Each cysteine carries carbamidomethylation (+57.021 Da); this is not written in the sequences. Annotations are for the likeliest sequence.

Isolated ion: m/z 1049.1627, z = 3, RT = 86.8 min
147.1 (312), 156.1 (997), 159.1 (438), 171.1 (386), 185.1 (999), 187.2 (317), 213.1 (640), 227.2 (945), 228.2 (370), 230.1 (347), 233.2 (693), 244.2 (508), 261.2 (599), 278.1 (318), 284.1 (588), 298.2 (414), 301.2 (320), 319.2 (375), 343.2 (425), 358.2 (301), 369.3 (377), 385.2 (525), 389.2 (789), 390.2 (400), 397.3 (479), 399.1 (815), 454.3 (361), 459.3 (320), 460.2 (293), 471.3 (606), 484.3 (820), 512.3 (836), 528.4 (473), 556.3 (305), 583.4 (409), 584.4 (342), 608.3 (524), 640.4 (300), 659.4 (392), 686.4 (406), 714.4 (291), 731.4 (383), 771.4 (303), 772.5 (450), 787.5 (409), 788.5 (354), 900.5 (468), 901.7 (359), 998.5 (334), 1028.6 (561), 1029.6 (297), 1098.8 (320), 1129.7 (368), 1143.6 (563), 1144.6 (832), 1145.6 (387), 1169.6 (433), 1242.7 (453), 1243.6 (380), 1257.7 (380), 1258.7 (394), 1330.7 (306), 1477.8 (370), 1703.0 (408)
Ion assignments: 147.1 y1 +K, 319.2 y3 +TA, 608.3 y6 +MSA, 1242.7 y12, 244.2 b2 +KD, 171.1 b3++ +P, 640.4 b6 +EGL, 787.5 b7 +F, 900.5 b8 +L, 1257.7 b11 +QDN, 1028.6 y10 or b9, 1143.6 y11 or b10, 1243.6 y12 isotope
Top candidate: KDPEGLFLQDNIVAEFSVDEN[Ammonia-loss]GHMSATAK
P(correct): 30%
Also possible: KDPEGLFLQDN[Ammonia-loss]IVAEFSVDENGHMSATAK (confidence 5%); other (confidence 65%)
Positional isomers that this scan does not fully resolve.

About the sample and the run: Proteolysis was carried out with trypsin. The fragments were produced by HCD. Low-resolution MS/MS; allow 0.5 m/z on fragment masses.